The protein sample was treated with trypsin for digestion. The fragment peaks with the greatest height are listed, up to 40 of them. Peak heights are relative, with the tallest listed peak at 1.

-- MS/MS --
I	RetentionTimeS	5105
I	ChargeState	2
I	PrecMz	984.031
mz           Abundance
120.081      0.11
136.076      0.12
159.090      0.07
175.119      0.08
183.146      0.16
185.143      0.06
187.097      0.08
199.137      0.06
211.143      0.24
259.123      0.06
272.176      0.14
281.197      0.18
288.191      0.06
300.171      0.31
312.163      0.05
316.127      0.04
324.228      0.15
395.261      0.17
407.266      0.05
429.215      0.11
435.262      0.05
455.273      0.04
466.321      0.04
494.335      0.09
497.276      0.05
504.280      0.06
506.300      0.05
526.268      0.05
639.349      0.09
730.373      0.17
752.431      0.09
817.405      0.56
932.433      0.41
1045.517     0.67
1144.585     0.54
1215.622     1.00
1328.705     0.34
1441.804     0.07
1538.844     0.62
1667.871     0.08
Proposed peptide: LWEPLIAVLDSPESELR
P(correct): 0.99
PTMs: none
Formula: C90H143N21O28
Calculated mass: 1966.0411 Da
Intensity explained: 80%
Bonds covered: 12 of 16
Neutral mass: 1966.047 Da
Residues the ladder does not order: L1-W2, P12-E13, S14-L16
What each peak is: [(175.119, "y(1)"), (504.280, "y(4)"), (730.373, "y(6)"), (817.405, "y(7)"), (932.433, "y(8)"), (1045.517, "y(9)"), (1144.585, "y(10)"), (1215.622, "y(11)"), (1328.705, "y(12)"), (1538.844, "y(14)"), (1667.871, "y(15)"), (300.171, "b(2)"), (429.215, "b(3)"), (526.268, "b(4)"), (639.349, "b(5)"), (752.431, "b(6)"), (272.176, "a(2)"), (211.143, "int PL"), (316.127, "int WE"), (324.228, "int PLI"), (494.335, "int PLIAV"), (159.090, "imm. W")]